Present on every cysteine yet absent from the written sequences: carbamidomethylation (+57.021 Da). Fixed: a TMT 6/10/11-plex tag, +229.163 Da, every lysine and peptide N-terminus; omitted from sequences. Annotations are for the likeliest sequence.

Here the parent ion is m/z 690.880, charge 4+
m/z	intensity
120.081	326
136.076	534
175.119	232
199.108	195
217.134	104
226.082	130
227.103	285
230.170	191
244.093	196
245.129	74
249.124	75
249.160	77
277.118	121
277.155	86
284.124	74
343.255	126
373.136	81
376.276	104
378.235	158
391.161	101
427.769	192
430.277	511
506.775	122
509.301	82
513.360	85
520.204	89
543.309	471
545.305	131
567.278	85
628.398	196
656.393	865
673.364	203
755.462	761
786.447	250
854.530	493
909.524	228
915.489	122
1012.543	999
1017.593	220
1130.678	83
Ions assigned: 120.081 (immonium F), 136.076 (immonium Y), 175.119 (y1), 199.108 (internal-PE-CO), 226.082 (internal-EN-H2O), 227.103 (internal-PE), 230.170 (intact tag), 244.093 (internal-EN), 249.124 (internal-FE-CO), 249.160 (internal-YL-CO), 277.118 (internal-FE), 277.155 (internal-YL), 373.136 (internal-ENE), 391.161 (internal-FEN), 430.277 (y4), 506.775 (y9²⁺), 520.204 (internal-FENE), 543.309 (b4), 545.305 (y5), 628.398 (a5), 656.393 (b5), 673.364 (y6), 755.462 (b6), 786.447 (y7), 854.530 (b7), 915.489 (y8), 1012.543 (y9), 1017.593 (b8), 1130.678 (b9)
Proposed peptide: ANAGLVVYLFENEVPEIQDGVVR, 99%
Modified residues: only the fixed ones | Monoisotopic mass: 2759.4697 Da | Cleavages seen: 13 of 22 | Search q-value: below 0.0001 | Observed mass: 2759.491 Da | Order not shown by the fragments: A1-G4, F10-V14, G20-V22

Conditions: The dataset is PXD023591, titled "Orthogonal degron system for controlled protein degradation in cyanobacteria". Species sampled: Synechococcus elongatus PCC 7942 = FACHB-805. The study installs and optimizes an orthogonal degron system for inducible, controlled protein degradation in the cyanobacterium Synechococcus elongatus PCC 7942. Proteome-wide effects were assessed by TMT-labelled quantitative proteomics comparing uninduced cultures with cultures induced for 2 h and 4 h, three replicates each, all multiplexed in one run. The sample: strain: PCC 7942; method: TMT labelling, nanoLC-MS/MS Q Exactive HF-X, HCD DDA; mixed conditions: uninduced, 2 h induced, 4 h induced degron system (3 replicates each). Protease: trypsin.